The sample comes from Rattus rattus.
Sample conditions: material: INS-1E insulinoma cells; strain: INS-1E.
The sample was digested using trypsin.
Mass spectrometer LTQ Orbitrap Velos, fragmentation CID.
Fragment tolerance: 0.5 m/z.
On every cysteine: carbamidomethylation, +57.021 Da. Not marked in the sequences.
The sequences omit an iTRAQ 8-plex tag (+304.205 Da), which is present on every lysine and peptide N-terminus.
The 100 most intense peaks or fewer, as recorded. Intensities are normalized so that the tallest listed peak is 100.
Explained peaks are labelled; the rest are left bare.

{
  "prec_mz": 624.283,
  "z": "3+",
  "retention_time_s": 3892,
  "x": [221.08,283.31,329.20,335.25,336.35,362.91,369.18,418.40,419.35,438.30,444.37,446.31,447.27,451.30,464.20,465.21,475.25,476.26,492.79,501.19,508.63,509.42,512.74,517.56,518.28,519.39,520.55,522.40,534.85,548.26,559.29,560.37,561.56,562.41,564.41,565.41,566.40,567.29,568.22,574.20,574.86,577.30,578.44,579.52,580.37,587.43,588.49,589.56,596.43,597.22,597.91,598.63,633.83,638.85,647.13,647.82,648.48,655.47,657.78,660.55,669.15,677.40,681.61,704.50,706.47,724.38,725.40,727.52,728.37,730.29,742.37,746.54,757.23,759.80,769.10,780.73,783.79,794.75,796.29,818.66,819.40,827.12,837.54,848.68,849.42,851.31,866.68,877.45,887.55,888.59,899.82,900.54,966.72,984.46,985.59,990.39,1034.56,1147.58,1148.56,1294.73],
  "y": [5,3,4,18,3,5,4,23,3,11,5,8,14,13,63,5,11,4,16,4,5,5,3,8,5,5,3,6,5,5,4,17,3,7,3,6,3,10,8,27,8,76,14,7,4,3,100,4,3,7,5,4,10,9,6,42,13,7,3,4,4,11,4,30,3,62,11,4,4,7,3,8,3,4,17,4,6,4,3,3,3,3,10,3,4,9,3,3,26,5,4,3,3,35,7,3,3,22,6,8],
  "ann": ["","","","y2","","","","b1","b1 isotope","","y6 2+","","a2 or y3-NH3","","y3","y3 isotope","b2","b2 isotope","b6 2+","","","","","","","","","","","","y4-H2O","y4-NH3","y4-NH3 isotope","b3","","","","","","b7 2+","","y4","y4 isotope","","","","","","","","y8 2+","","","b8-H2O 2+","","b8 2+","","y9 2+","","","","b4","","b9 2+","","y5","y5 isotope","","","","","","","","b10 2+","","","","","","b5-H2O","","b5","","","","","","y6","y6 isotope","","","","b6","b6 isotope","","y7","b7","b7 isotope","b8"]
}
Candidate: LGSDCM[Oxidation]YFLECR, very strong, 99%
Modified residues: oxidation on M6 | Chemical formula: C72[13C]7H123N20[15N]O25S3 | Share of listed intensity explained: 60% | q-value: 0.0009 | Residues the ladder does not order: C11-R12